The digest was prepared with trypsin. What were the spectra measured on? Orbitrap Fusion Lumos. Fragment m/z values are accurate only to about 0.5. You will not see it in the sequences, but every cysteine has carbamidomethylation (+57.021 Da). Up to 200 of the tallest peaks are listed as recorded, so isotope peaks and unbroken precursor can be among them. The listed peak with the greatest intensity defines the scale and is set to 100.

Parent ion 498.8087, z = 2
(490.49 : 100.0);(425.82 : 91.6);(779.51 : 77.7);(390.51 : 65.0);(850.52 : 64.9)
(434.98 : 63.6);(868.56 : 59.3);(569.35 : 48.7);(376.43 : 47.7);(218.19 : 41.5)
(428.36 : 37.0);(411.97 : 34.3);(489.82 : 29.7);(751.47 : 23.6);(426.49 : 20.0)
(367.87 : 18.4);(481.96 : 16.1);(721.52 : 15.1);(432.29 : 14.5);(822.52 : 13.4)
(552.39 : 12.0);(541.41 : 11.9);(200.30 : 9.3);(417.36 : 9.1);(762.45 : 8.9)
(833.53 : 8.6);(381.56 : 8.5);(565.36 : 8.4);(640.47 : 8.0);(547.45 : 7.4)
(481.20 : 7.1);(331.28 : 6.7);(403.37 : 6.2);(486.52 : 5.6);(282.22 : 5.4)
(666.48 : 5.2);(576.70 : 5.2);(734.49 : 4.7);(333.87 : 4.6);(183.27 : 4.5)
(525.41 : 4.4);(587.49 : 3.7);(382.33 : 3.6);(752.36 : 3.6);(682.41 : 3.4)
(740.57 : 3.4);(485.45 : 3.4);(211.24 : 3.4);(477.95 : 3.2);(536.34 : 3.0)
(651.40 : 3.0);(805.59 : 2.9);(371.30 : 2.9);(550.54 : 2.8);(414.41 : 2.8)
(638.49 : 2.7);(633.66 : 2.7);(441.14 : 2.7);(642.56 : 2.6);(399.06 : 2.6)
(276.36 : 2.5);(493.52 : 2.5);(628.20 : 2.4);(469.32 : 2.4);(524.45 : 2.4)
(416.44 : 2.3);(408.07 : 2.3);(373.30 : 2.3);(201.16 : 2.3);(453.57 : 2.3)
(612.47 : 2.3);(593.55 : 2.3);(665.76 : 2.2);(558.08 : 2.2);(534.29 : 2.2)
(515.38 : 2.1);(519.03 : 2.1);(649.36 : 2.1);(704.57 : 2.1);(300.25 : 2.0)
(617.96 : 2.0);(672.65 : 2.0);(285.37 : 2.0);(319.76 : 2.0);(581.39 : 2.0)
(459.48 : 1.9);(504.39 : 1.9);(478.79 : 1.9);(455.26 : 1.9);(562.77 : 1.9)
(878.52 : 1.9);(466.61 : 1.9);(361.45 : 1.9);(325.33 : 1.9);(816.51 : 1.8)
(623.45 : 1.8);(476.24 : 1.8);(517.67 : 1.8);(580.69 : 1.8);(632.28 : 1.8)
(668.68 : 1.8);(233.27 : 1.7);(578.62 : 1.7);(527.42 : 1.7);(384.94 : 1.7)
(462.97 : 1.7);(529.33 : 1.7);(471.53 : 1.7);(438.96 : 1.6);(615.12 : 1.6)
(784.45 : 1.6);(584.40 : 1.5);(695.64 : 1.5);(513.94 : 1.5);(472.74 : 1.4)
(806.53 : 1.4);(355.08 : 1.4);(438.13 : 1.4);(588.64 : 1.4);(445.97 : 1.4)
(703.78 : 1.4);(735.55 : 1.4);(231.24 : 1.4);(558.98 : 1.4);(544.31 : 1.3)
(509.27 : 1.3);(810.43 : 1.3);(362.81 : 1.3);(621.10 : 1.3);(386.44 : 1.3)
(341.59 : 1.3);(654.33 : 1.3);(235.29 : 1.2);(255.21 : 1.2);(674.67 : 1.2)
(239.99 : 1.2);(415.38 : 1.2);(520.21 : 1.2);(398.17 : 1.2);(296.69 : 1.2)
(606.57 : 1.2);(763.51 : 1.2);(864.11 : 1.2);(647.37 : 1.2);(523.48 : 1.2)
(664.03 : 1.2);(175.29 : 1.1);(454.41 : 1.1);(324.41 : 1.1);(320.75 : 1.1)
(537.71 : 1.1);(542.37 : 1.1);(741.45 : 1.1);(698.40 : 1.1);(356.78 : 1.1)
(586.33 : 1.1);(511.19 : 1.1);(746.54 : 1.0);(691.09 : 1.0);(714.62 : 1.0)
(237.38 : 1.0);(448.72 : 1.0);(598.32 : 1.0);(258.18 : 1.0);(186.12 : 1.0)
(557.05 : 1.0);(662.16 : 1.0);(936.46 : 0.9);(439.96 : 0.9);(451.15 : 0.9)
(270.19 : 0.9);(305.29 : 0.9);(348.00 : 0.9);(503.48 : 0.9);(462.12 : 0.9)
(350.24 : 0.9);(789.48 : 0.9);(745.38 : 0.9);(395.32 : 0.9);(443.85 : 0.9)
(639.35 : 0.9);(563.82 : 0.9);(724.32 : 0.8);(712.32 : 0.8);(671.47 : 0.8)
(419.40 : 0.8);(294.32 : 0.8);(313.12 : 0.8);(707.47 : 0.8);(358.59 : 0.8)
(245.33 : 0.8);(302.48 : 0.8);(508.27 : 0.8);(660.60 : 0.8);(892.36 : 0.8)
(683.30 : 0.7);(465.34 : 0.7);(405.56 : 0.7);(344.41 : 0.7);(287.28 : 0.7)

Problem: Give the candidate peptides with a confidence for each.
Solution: KFRHPLAK
Confidence: 99%

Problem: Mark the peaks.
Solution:
218.19: y2
331.28: y3
428.36: y4
565.36: y5
721.52: y6
868.56: y7
434.98: y7^2
432.29: b3
569.35: b4
666.48: b5
779.51: b6
390.51: b6^2
850.52: b7
425.82: b7^2
552.39: b4-NH3
649.36: b5-NH3
762.45: b6-NH3
833.53: b7-NH3
541.41: a4
751.47: a6
822.52: a7
489.82: parent-H2O^2
763.51: b6-NH3 13C

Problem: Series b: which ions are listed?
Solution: b3, b4, b5, b6 and b7.

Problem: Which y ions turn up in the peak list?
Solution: y2, y3, y4, y5, y6 and y7.

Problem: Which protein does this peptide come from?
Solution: Beta-enolase (ENO3, A0ABM5EJR9), residues 427 to 434.

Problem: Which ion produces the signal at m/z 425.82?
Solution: m/z 425.82 = b7^2; the first 7 residues (KFRHPLA), charge 2+.